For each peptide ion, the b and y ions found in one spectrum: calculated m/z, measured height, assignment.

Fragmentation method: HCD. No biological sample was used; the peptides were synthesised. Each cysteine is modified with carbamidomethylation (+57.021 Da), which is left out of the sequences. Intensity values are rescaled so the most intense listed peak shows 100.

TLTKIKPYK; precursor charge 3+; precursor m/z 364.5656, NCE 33
147.113 28 y1
204.118 5 y3(2+)
215.139 12 b2
268.166 1 y4(2+)
310.176 23 y2
316.187 1 b3
324.708 1 y5(2+)
343.234 16 b6(2+)
388.755 13 y6(2+)
407.229 100 y3
439.279 22 y7(2+)
473.292 1 b8(2+)
495.821 4 y8(2+)
535.324 21 y4
557.366 1 b5
648.408 30 y5
776.503 8 y6
877.551 3 y7

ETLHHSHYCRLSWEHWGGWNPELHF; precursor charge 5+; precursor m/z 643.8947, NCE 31
166.086 16 y1
231.098 6 b2
303.145 82 y2
321.666 85 y5(2+)
416.229 30 y3
481.241 4 b4
545.272 20 y4
642.325 100 y5
658.632 6 b15(3+)
705.331 4 b6
756.367 14 y6
758.673 19 b18(3+)
854.394 6 b13(2+)
858.714 16 b20(3+)
918.915 24 b14(2+)
987.445 17 b15(2+)

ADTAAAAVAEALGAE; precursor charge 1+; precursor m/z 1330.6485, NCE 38
148.060 6 y1
187.071 4 b2
219.098 3 y2
276.119 2 y3
288.119 36 b3
359.156 45 b4
389.203 2 y4
430.193 66 b5
501.230 100 b6
572.267 69 b7
671.336 22 b8
742.373 7 b9
871.416 2 b10

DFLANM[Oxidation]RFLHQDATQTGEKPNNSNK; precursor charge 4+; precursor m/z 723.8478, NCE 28
147.113 21 y1
261.156 18 y2
263.103 58 b2
337.167 9 y6(2+)
376.187 25 b3
401.214 9 y7(2+)
494.246 7 y9(2+)
544.770 11 y10(2+)
590.279 22 y16(3+)
608.799 9 y11(2+)
631.311 16 b10(2+)
659.323 19 y12(2+)
673.326 100 y6
694.842 12 y13(2+)
695.340 60 b11(2+)
752.355 28 y14(2+)
788.372 11 b13(2+)
801.421 15 y7
816.056 12 y21(3+)
816.385 54 y15(2+)
838.896 11 b14(2+)
839.735 31 y22(3+)
877.430 31 y23(3+)
878.078 47 b23(3+)
884.914 22 y16(2+)
902.925 19 b15(2+)
916.093 9 b24(3+)
930.464 12 y8
981.960 8 b17(2+)
987.485 23 y9
1011.472 7 b8
1014.990 9 y18(2+)
1046.481 23 b18(2+)
1088.533 19 y10
1110.529 7 b19(2+)
1124.556 26 b9
1216.592 10 y11
1261.615 9 b10

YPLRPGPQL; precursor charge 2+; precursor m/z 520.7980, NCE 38
132.102 16 y1
260.160 2 y2
261.123 14 b2
265.658 1 b4(2+)
314.184 1 b5(2+)
342.695 2 b6(2+)
357.213 17 y3
414.235 5 y4
439.266 18 y8(2+)
455.251 3 b8(2+)
511.287 44 y5
530.309 20 b4
667.389 45 y6
684.383 22 b6
780.473 95 y7
877.525 100 y8
909.494 7 b8

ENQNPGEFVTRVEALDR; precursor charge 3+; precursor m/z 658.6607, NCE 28
175.119 5 y1
244.093 3 b2
372.151 3 b3
429.743 1 y7(2+)
474.267 2 y4
480.267 2 y8(2+)
486.194 2 b4
529.801 3 y9(2+)
603.336 9 y10(2+)
667.857 3 y11(2+)
696.367 9 y12(2+)
702.378 1 y6
744.894 100 y13(2+)
801.915 26 y14(2+)
865.945 8 y15(2+)

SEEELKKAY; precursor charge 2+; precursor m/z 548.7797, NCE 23
182.081 26 y1
217.082 47 b2
253.118 31 y2
346.124 18 b3
376.221 3 y6(2+)
381.213 21 y3
422.724 7 b7(2+)
440.742 93 y7(2+)
458.243 100 b8(2+)
475.167 21 b4
505.264 18 y8(2+)
509.308 23 y4
588.251 17 b5
622.392 24 y5
716.346 5 b6
751.435 27 y6
844.441 26 b7
880.477 47 y7
915.478 20 b8

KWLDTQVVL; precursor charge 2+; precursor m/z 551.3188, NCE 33
132.102 39 y1
231.170 36 y2
386.703 5 b6(2+)
428.266 8 b3
543.293 18 b4
644.340 15 b5
772.399 99 b6
871.467 100 b7
970.536 9 b8

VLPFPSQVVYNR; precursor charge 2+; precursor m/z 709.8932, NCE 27
175.119 1 y1
213.160 12 b2
289.162 1 y2
310.213 5 b3
389.714 1 y6(2+)
452.225 4 y3
457.281 2 b4
481.756 57 y8(2+)
551.294 5 y4
555.291 10 y9(2+)
603.817 100 y10(2+)
650.362 5 y5
660.359 10 y11(2+)
769.424 1 b7
778.421 3 y6
865.453 5 y7
868.493 1 b8
962.505 84 y8
967.561 1 b9
1109.574 6 y9
1206.627 27 y10
1319.711 1 y11

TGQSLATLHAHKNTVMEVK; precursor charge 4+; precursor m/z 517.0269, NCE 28
147.113 25 y1
159.076 48 b2
246.181 40 y2
287.135 24 b3
431.896 5 y11(3+)
474.763 13 y8(2+)
487.251 4 b5
503.273 15 y13(3+)
506.264 23 y4
526.952 41 y14(3+)
564.647 25 y15(3+)
578.811 15 y10(2+)
593.658 82 y16(3+)
605.333 12 y5
607.309 5 b17(3+)
636.344 19 y17(3+)
640.332 5 b18(3+)
647.340 31 y11(2+)
655.351 40 y18(3+)
703.882 24 y12(2+)
706.380 14 y6
754.406 54 y13(2+)
789.925 100 y14(2+)
820.423 17 y7
846.467 20 y15(2+)
889.983 46 y16(2+)

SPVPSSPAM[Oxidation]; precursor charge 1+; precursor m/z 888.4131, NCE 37
166.053 29 y1
185.092 30 b2
237.090 28 y2
284.160 15 b3
334.143 100 y3
381.213 3 b4
421.175 23 y4
468.245 2 b5
508.207 2 y5
555.277 1 b6
605.260 22 y6
723.367 1 b8

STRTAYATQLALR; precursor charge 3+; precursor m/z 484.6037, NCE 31
175.119 26 y1
189.087 2 b2
259.140 3 b5(2+)
288.203 18 y2
300.695 2 y5(2+)
340.672 4 b6(2+)
345.188 4 b3
351.219 5 y6(2+)
359.240 69 y3
376.190 7 b7(2+)
426.714 13 b8(2+)
446.236 4 b4
472.324 100 y4
517.273 29 b5
547.285 3 b10(2+)
600.383 57 y5
680.336 52 b6
701.430 24 y6
751.373 55 b7
772.468 6 y7
852.421 12 b8
980.480 10 b9